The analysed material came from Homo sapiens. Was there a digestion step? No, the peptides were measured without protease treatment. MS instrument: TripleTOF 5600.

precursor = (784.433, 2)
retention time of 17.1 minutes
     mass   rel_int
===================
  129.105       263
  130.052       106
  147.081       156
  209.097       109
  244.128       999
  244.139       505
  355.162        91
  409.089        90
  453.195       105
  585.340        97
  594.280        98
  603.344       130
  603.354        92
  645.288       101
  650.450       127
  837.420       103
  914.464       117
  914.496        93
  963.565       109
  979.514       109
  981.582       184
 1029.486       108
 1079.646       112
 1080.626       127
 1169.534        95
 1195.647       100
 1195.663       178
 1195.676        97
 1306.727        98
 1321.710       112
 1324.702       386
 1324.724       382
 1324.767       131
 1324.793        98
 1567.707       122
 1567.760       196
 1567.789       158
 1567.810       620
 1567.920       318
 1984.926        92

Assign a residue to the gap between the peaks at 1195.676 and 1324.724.
Spacing 129.048 -> glutamate (E), residue mass 129.043.

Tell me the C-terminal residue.
Q, glutamine.

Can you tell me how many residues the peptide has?
It has 13 residues.

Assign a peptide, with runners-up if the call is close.
VFDKLKHLVDEPQ - confident, 99%

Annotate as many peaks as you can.
m/z 244.13: y2+
m/z 837.42: y7+
m/z 1321.71: y11+
m/z 603.35: b5+
m/z 981.58: b8+
m/z 1195.68: b10+
m/z 1324.72: b11+
m/z 130.05: y1-NH3+
m/z 355.16: y3-H2O+
m/z 585.34: b5-H2O+
m/z 963.57: b8-H2O+
m/z 1306.73: b11-H2O+

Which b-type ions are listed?
b5, b8, b10 and b11.

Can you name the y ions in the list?
y2, y7 and y11.